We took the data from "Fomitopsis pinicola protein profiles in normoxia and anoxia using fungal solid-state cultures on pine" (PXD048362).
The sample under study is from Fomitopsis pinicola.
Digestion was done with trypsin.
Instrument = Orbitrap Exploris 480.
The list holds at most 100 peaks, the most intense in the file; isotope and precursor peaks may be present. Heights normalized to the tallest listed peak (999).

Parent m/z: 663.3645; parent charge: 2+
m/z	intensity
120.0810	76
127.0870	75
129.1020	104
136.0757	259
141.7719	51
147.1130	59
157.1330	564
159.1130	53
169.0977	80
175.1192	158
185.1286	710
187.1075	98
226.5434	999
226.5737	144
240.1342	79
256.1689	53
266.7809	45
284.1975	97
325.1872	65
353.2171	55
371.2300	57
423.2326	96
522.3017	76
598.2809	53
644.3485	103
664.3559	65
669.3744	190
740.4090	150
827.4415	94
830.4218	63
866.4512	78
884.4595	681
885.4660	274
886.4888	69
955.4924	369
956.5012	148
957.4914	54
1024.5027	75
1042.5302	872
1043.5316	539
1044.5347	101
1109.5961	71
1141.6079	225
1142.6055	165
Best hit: ALVSAGSAFVTFR (prob. 99%)
Error: +0.4 ppm
Matched intensity: 71%
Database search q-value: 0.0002
From protein: Prohibitin (FOMPIDRAFT_1021898, S8EGB5)
Protein positions: 224-236
Residues whose order the peaks leave open: A1-L2, T11-F12
Annotated peaks: [(175.1192, "y1"), (423.2326, "y3"), (522.3017, "y4"), (669.3744, "y5"), (740.4090, "y6"), (827.4415, "y7"), (884.4595, "y8"), (955.4924, "y9"), (1042.5302, "y10"), (1141.6079, "y11"), (185.1286, "b2"), (284.1975, "b3"), (371.2300, "b4"), (866.4512, "y8-H2O"), (353.2171, "b4-H2O"), (157.1330, "a2"), (159.1130, "int VS-CO"), (169.0977, "int VS-H2O"), (187.1075, "int VS"), (120.0810, "Imm-F"), (885.4660, "y8 iso1"), (956.5012, "y9 iso1"), (1043.5316, "y10 iso1"), (1044.5347, "y10 iso2"), (1142.6055, "y11 iso1")]